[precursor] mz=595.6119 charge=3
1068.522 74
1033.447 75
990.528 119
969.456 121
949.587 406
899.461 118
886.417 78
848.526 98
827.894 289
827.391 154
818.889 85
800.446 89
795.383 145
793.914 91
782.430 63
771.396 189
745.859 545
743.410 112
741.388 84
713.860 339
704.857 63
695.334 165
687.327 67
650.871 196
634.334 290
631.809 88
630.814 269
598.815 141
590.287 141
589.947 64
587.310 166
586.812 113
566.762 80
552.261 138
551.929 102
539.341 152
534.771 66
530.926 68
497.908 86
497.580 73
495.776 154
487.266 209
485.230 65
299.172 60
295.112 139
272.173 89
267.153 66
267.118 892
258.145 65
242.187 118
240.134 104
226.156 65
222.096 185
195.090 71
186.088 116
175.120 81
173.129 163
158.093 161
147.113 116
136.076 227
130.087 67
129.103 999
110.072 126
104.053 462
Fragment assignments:
y1 +R 175.120
y2 +P 272.173
y4 +TN 487.266
y5 +F 634.334
y6 +H 771.396
y7 +D 886.417
y8 +M[+15.9949] 1033.447
y9^2 +V 566.762
y10^2 +K 630.814
y11^2 +E 695.334
y12^2 +T 745.859
y13^2 +Y 827.391
y13^3 551.929
b2 +MY 295.112
y1-17 158.093
y8-64 969.456
y9-64 1068.522
y9-64^2 534.771
y10-64^2 598.815
y12-64^2 713.860
y13-17^2 818.889
a2 267.118
internal EK-18 240.134
internal EK 258.145
imm(M) 104.053
imm(H) 110.072
imm(Y) 136.076
y13^3 M+1 552.261
y13^2 M+1 827.894
Candidate: MYTEKVM[+15.9949]DHFTNPR - 0.99
PTMs: oxidation on M7
Calculated mass: 1783.8022 Da
Error: +6.5 ppm
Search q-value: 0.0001
Species: Acididesulfobacillus acetoxydans
Residues whose order the peaks leave open: T11-N12

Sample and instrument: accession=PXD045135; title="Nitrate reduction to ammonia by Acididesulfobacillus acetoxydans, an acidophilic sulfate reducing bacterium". Organism of origin: Acididesulfobacillus acetoxydans. Conditions of this sample: strain: DSM 29876; material: cells; medium: anoxic basal medium with glycerol and yeast extract; time: mid-exponential phase; treatment: sulfate as electron acceptor (20 mM sulfate). The proteins were cleaved with trypsin. Measured on Orbitrap Exploris 480 (HCD).